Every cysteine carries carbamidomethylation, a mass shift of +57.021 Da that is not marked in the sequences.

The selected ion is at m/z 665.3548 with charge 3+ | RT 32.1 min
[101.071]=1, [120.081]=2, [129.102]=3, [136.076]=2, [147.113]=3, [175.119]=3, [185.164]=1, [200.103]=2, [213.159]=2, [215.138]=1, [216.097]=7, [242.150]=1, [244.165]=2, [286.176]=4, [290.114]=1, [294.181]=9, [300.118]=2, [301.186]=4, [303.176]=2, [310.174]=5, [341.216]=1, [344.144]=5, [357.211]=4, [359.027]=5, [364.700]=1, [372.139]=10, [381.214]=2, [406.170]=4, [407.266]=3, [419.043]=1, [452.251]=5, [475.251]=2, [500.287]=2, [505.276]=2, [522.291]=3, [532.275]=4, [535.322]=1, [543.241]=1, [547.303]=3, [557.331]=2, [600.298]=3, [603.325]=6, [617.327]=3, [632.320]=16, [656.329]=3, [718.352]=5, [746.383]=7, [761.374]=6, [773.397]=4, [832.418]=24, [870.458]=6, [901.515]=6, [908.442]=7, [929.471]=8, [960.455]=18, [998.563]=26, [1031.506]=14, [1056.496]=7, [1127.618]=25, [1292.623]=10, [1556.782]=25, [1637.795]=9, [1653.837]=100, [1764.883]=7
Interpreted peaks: y1 +R (175.12) | y4 +VIC (547.30) | y6 +QA (746.38) | y13 (1556.78) | y14 +P (1653.84) | b2 +VL (213.16) | b3 +Q (341.22) | b5 +PP (535.32) | b8^2 +ERE (475.25) | y15-17 (1764.88) | a2 (185.16) | immonium Q (101.07)
Sequence: VLQPPEREEAVQAVICR - high, 99%
Modified residues: only the fixed ones; Mass error: +0.5 ppm; Matched intensity: 33%; Cleavages seen: 8 of 16; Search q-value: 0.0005; Residues the ladder does not order: V1-L2, E6-E8, E9-V11, Q12-A13, V14-C16

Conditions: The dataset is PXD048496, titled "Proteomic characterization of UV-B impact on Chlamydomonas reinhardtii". Biological source: Chlamydomonas reinhardtii. Sample conditions: material: cells, membrane-enriched pellet; treatment: UV-B; time: 16 h; medium: High Salt Medium. Proteolysis was carried out with trypsin. These spectra were measured on Q Exactive HF.